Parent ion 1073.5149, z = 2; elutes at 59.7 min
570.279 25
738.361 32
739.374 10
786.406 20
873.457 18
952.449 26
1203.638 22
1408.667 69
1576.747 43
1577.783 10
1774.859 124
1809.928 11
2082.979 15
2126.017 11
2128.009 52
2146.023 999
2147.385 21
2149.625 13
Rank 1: LEEPTPAPSTSYSPQADSLR (90%)
Modified residues: none | Monoisotopic mass: 2145.0226 Da | Intensity explained: 89% | Cleavages seen: 6 of 19 | Taxon: Homo sapiens | Order taken from the database: L1-E2, P4-T5, P6-A7, P8-Y12, P14-R20
Identified fragments:
570.279 25 b5
738.361 32 b7
739.374 10 unassigned
786.406 20 y7
873.457 18 y8
952.449 26 y18 2+
1203.638 22 unassigned
1408.667 69 y13
1576.747 43 y15
1577.783 10 unassigned
1774.859 124 y17
1809.928 11 unassigned
2082.979 15 unassigned
2126.017 11 unassigned
2128.009 52 unassigned
2146.023 999 p
2147.385 21 unassigned
2149.625 13 unassigned

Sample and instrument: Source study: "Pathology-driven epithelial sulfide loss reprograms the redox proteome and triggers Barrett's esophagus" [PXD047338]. Species sampled: Homo sapiens. Recorded for this sample: material: esophageal biopsy. Digested with trypsin. These spectra were measured on timsTOF Pro 2.